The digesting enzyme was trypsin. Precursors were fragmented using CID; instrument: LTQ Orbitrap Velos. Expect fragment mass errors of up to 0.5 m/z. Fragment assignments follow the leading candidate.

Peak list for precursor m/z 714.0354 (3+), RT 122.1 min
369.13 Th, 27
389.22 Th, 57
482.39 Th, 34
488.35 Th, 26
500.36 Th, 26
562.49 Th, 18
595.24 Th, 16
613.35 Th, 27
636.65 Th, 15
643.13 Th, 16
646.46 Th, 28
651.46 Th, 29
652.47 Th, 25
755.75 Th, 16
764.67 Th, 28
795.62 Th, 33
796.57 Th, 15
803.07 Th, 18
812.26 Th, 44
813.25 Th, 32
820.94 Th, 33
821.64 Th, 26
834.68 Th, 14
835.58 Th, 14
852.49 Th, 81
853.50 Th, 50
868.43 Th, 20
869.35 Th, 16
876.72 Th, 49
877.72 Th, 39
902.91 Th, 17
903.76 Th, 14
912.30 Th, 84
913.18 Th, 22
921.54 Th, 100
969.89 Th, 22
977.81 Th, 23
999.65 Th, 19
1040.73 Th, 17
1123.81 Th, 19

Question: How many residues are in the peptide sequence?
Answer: 20 residues.

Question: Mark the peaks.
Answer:
y(3) +NQK 389.22
y(4) +V 488.35
y(5) +Y 651.46
y(7) +SG 795.62
y(8) +G 852.49
y(9) +F 999.65
y(14)^2+ 764.67
y(15)^2+ +L 820.94
y(18)^2+ +ISI 977.81
b(5) 500.36
b(6) +L 613.35
b(10) 1040.73
b(17)^2+ 876.72
b(5)-H2O 482.39
b(11)-H2O^2+ 562.49
y(7) iso1 796.57
y(8) iso1 853.50

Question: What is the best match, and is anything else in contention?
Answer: DAISILEQVATFGSGYVNQK (prob. 0.99)

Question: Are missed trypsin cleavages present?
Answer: No missed cleavages.

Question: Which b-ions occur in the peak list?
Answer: b5, b6, b10 and b17.

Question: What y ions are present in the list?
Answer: y3, y4, y5, y7, y8, y9, y14, y15 and y18.

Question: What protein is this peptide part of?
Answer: DNA polymerase III subunit gamma/tau (dnaX, Q601S8, Mesomycoplasma hyopneumoniae), residues 222 to 241.